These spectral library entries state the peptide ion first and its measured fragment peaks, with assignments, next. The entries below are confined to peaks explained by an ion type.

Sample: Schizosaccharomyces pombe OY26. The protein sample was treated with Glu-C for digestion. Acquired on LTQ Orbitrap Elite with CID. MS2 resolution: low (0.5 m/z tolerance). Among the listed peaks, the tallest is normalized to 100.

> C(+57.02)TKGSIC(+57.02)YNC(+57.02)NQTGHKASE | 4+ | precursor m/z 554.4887
(324.3 7.1%) b6²⁺
(390.4 21.9%) b3
(404.2 9.7%) b7²⁺
(486.5 22.8%) y9²⁺
(516.2 7.4%) b5-H2O
(523.7 38.4%) y13³⁺
(566.6 26.8%) y10²⁺
(623.4 94.9%) y11²⁺
(628.5 12.9%) y6
(630.4 14.5%) b6-NH3
(647.4 25.0%) b6
(648.4 6.5%) b6+i
(661.4 32.1%) b17³⁺
(704.8 100.0%) y12²⁺
(729.5 27.7%) y7
(784.8 36.4%) y13²⁺
(807.4 9.4%) b7
Match probability: 99%

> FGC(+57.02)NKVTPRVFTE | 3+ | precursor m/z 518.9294
(249.1 12.0%) y2
(374.7 7.8%) y6²⁺
(404.4 20.0%) b7²⁺
(580.3 9.2%) b10²⁺
(590.2 3.7%) b5-NH3
(607.3 7.8%) b5
(608.4 3.9%) b5+i
(654.1 100.0%) b11²⁺
(676.0 19.9%) y11²⁺
(704.1 34.5%) y12²⁺ or b12²⁺
(706.3 10.9%) b6
(707.3 3.6%) b6+i
(748.4 55.2%) y6
(749.4 17.1%) y6+i
(807.4 7.7%) b7
(849.5 11.9%) y7
(850.4 3.5%) y7+i
Match probability: 99%